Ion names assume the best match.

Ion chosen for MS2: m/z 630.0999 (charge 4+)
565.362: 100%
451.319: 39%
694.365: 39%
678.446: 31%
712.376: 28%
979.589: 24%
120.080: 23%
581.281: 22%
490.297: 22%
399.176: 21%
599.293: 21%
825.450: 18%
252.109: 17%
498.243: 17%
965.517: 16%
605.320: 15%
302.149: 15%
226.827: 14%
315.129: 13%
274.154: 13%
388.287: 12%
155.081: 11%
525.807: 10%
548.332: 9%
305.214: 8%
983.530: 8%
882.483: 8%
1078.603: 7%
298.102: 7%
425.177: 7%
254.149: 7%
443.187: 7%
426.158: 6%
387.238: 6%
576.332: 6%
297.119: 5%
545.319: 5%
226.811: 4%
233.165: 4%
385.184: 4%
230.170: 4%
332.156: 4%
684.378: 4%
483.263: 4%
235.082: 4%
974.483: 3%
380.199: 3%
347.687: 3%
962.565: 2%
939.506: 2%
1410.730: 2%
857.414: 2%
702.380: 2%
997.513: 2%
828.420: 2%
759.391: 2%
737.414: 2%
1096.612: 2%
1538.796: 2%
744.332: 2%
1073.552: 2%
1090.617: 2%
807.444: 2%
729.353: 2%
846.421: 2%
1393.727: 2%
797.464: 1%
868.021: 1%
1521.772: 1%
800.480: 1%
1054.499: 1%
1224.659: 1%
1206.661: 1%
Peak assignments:
451.319  y1
565.362  y2
678.446  y3
979.589  y6
490.297  y6++
252.109  b2
399.176  b3
498.243  b4
599.293  b5
712.376  b6
882.483  b8
983.530  b9
1096.612  b10
1410.730  b13
1538.796  b14
548.332  y2-NH3
962.565  y6-NH3
1090.617  y7-NH3
702.380  y10-H2O++
235.082  b2-NH3
581.281  b5-H2O
694.365  b6-H2O
347.687  b6-H2O++
807.444  b7-H2O
965.517  b9-H2O
483.263  b9-H2O++
1078.603  b10-H2O
1206.661  b11-H2O
1521.772  b14-NH3
684.378  a6
155.081  internal-PG
297.119  internal-QGE-H2O
302.149  internal-PGF
315.129  internal-QGE
443.187  internal-QGEQ
120.080  F immonium
305.214  whole tag
Peptide matches: {"NHFVTILGTIQGEQPGFINK[TMTpro]": "99%"}
Precursor error: -0.3 ppm | Backbone bonds with an ion: 13 of 19 | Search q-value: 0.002 | Observed mass: 2516.370 Da

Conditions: Proteolysis: trypsin. The instrument was Orbitrap Fusion Lumos.